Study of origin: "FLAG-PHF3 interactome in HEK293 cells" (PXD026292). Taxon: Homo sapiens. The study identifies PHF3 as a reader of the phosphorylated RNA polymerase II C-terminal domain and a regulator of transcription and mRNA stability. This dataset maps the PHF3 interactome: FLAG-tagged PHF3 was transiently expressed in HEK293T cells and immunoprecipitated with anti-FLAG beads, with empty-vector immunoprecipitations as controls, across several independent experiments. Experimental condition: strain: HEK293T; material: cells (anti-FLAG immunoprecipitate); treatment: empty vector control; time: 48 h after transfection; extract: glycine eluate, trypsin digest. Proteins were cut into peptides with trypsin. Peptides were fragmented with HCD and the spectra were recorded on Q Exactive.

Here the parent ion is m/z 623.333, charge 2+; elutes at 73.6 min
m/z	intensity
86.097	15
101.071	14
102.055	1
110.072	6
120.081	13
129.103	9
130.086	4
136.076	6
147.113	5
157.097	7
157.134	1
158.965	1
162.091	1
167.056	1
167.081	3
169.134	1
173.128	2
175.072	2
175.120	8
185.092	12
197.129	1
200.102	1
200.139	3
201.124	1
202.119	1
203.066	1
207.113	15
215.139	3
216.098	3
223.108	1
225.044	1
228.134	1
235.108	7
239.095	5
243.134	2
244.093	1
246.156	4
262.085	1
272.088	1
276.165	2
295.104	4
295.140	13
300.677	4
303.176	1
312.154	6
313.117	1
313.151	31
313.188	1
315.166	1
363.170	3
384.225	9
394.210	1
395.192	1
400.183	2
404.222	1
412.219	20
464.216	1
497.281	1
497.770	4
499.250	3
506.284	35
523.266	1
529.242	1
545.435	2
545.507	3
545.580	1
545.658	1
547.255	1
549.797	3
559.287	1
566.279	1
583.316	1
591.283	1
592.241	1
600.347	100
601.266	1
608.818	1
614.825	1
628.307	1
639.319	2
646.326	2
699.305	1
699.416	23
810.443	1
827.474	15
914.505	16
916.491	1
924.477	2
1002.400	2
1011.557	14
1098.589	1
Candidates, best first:
* FSPSQVPVQTR (0.99)
PTMs: none
Calculated monoisotopic mass: 1244.6513 Da
Intensity explained: 74%
Cleavages seen: 9 of 10
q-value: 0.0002
From protein: Calmodulin-regulated spectrin-associated protein 3 (CAMSAP3, Q9P1Y5)
Position in protein: 813-823
Taxon: Homo sapiens
Ions assigned: y1+ = 175.120; y2+ = 276.165; y3+ = 404.222; y5+ = 600.347; y5++ = 300.677; y6+ = 699.416; y7+ = 827.474; y8+ = 914.505; y9+ = 1011.557; y9++ = 506.284; y10+ = 1098.589; y10++ = 549.797; b2+ = 235.108; b5+ = 547.255; b6+ = 646.326; y5-NH3+ = 583.316; y7-NH3+ = 810.443; y9-H2O++ = 497.281; y9-NH3++ = 497.770; b5-H2O+ = 529.242; b6-H2O+ = 628.307; a2+ = 207.113; precursor-NH3++ = 614.825; int(SP-CO) = 157.097; int(SP-H2O) = 167.081; int(VP-CO) = 169.134; int(SP) = 185.092; int(VP) = 197.129; int(QV-CO) = 200.139; int(SQ) = 216.098; int(QV) = 228.134; int(PSQ-H2O) = 295.140; int(PSQ) = 313.151; int(SQV) = 315.166; int(SPSQ) = 400.183; int(PSQV) = 412.219; imm Q = 101.071; imm F = 120.081